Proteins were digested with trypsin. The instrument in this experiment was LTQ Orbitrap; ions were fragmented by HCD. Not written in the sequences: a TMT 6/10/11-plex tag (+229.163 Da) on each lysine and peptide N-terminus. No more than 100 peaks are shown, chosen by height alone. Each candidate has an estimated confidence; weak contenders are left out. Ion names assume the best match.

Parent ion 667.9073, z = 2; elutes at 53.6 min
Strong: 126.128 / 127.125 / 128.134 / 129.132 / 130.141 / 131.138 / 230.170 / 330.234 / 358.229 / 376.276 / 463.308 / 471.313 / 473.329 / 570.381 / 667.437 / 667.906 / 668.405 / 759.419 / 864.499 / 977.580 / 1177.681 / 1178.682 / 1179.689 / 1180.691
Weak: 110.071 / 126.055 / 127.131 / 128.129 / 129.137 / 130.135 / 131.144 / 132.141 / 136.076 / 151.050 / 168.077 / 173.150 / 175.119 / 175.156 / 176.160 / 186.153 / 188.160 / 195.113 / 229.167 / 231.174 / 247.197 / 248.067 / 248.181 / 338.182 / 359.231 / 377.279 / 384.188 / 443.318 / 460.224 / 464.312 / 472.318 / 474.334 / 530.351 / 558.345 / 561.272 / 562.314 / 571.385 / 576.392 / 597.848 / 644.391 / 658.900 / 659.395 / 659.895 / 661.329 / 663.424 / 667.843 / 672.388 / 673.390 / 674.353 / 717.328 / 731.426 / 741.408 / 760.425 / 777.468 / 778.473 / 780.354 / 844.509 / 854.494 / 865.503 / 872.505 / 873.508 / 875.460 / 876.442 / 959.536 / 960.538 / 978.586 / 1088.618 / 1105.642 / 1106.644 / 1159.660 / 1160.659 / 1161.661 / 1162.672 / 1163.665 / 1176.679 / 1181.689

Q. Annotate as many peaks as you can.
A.
mz,ion
376.28,y1 +K
463.31,y2 +S
576.39,y3 +I
663.42,y4 +S
777.47,y5 +N
864.50,y6 +S
977.58,y7 +L
358.23,b1 +Q
471.31,b2 +L
558.35,b3 +S
672.39,b4 +N
759.42,b5 +S
872.51,b6 +I
959.54,b7 +S
741.41,b5-H2O
854.49,b6-H2O
330.23,a1
443.32,a2
530.35,a3
644.39,a4
731.43,a5
844.51,a6
658.90,p-H2O++
659.40,p-NH3++
667.91,p++
230.17,cleaved tag
126.13,tag reporter
127.13,tag reporter
127.13,tag reporter
128.13,tag reporter
128.13,tag reporter
129.13,tag reporter
129.14,tag reporter
130.14,tag reporter
130.14,tag reporter
131.14,tag reporter
131.14,tag reporter
132.14,tag reporter isotope
231.17,cleaved tag isotope
359.23,b1 isotope
377.28,y1 isotope
464.31,y2 isotope
472.32,b2 isotope
659.90,p-NH3++ isotope
668.41,p++ isotope
673.39,b4 isotope
760.43,b5 isotope
778.47,y5 isotope
865.50,y6 isotope
873.51,b6 isotope
960.54,b7 isotope
978.59,y7 isotope

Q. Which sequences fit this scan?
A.
1. QLSNSISK (almost certain, 99%)
Probably mixed in: DDTIPPEYR, charge 2, m/z 667.84; its peaks: y1 175.12, y2 338.18, b2 460.22, b3 561.27, y5 661.33, b4 674.35, y7 875.46